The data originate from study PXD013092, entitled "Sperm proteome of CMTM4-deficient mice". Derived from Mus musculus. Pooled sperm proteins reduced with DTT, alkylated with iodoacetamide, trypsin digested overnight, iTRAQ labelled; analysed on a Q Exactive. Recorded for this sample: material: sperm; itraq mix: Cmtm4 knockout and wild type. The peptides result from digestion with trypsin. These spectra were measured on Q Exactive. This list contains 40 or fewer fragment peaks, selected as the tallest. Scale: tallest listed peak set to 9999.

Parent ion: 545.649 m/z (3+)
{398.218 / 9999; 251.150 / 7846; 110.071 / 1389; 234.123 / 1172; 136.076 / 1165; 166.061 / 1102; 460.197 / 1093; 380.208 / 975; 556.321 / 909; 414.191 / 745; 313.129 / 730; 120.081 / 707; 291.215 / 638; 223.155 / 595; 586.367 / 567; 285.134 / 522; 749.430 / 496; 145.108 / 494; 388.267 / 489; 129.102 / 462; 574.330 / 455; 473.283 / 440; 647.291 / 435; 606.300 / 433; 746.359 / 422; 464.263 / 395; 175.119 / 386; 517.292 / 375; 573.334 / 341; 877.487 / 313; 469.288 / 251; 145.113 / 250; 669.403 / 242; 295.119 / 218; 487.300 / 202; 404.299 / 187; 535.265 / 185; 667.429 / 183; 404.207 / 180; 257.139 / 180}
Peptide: (itraq4)-AASISLAQYLINAR
Assignment confidence: 0.90
Modified residues: an iTRAQ 4-plex tag on the N-terminus
Formula: C70[13C]3H123N20[15N]O21
Bonds covered: 7 of 13
Observed mass: 1633.925 Da
Cleavage: one end was not made by the enzyme
Order taken from the database: A1-I4, L6-A7, I11-A13
Fragment annotation:
{398.218 / 9999 "?"; 251.150 / 7846 "?"; 110.071 / 1389 "?"; 234.123 / 1172 "?"; 136.076 / 1165 "immonium Y"; 166.061 / 1102 "?"; 460.197 / 1093 "?"; 380.208 / 975 "?"; 556.321 / 909 "b5-H2O"; 414.191 / 745 "?"; 313.129 / 730 "?"; 120.081 / 707 "?"; 291.215 / 638 "?"; 223.155 / 595 "?"; 586.367 / 567 "y5"; 285.134 / 522 "?"; 749.430 / 496 "y6"; 145.108 / 494 "intact tag"; 388.267 / 489 "?"; 129.102 / 462 "?"; 574.330 / 455 "b5"; 473.283 / 440 "y4"; 647.291 / 435 "?"; 606.300 / 433 "?"; 746.359 / 422 "?"; 464.263 / 395 "?"; 175.119 / 386 "y1"; 517.292 / 375 "?"; 573.334 / 341 "?"; 877.487 / 313 "y7"; 469.288 / 251 "b4-H2O"; 145.113 / 250 "?"; 669.403 / 242 "b6-H2O"; 295.119 / 218 "?"; 487.300 / 202 "b4"; 404.299 / 187 "?"; 535.265 / 185 "?"; 667.429 / 183 "?"; 404.207 / 180 "?"; 257.139 / 180 "?"}